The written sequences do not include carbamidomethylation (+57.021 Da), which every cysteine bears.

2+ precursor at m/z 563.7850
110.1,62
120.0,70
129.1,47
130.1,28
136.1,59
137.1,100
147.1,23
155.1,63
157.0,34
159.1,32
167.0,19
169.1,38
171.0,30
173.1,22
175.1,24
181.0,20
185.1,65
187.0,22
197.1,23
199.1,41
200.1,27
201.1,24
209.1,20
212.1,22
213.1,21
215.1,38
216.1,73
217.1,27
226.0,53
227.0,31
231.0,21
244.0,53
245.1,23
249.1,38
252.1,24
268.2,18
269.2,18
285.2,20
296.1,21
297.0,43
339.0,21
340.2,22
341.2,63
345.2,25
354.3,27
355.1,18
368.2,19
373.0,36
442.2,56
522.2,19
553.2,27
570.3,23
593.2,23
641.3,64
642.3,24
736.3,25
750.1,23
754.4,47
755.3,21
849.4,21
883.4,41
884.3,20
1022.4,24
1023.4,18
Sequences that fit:
1. NEELAQTWK[Label:13C(6)15N(2)] - 99%
Modifications: a heavy SILAC label on K9
Theoretical neutral mass: 1125.5546 Da
Mass error: +0.8 ppm
Matched intensity: 37%
Bonds covered: 7 of 8
Source protein: Nuclear protein localization protein 4 homolog (NPLOC4, Q8TAT6)
Residues: 536-544
Taxon: Homo sapiens
Annotation:
137.1	y1-H2O
155.1	y1
159.1	imm. W
216.1	a2
226.0	b2-H2O
244.0	b2
341.2	y2
373.0	b3
442.2	y3
553.2	y4-NH3
570.3	y4
641.3	y5
642.3	y5 13C
754.4	y6
755.3	y6 13C
883.4	y7
884.3	y7 13C

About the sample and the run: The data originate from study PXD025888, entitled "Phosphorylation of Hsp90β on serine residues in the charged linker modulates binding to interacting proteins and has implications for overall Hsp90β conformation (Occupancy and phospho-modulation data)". The sample was sourced from Homo sapiens. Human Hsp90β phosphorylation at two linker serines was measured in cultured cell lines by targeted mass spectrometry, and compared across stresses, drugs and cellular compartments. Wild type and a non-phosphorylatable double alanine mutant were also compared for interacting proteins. Note that the instrument was Orbitrap Fusion. Low-resolution MS/MS; allow 0.5 m/z on fragment masses.